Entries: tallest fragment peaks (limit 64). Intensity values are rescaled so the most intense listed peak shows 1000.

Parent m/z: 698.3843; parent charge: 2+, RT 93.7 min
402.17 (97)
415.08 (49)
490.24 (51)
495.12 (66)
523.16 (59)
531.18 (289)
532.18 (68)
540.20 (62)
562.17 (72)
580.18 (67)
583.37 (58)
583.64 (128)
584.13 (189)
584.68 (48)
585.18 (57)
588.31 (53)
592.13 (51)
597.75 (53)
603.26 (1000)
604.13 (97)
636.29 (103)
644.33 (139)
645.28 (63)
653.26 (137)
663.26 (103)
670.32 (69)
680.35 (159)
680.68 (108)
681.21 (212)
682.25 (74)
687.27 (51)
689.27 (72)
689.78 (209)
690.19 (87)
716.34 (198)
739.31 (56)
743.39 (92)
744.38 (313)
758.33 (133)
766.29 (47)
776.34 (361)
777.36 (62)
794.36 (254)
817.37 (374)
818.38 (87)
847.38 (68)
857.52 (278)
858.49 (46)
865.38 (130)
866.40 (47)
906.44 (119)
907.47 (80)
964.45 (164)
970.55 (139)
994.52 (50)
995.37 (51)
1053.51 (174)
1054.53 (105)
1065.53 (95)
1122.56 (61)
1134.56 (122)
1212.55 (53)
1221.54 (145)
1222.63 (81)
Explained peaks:
402.17 → y3 +QVR
531.18 → y4 +E
644.33 → y5 +L
743.39 → y6 +V
906.44 → y7 +Y
1053.51 → y8 +F
490.24 → b5
653.26 → b6 +Y
865.38 → b8 +VL
994.52 → b9 +E
1122.56 → b10 +Q
1221.54 → b11 +V
847.38 → b8-H2O
532.18 → y4 iso1
645.28 → y5 iso1
866.40 → b8 iso1
907.47 → y7 iso1
1054.53 → y8 iso1
1222.63 → b11 iso1
Call: SAAIFYVLEQVR, 99%
Chemical formula: C65H102N16O18; Explained intensity: 24%; Backbone bonds with an ion: 8 of 11; Cleavage: one end was not made by the enzyme

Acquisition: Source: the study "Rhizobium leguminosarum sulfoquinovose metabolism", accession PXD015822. The analysed material came from Rhizobium cf. leguminosarum. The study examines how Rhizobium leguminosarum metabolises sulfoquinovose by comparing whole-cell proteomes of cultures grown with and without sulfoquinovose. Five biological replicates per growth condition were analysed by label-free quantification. Whole-cell lysates in SDS buffer, acetone precipitation, urea/thiourea resuspension, TCEP reduction, chloroacetamide alkylation, overnight trypsin digestion, C18 StageTip cleanup; label-free DDA on LTQ Orbitrap Elite. Recorded for this sample: material: whole cell lysate; treatment: sulfoquinovose. Digestion of the proteins employed trypsin. Which instrument and fragmentation? LTQ Orbitrap Elite and CID. Fragment m/z values are accurate only to about 0.5.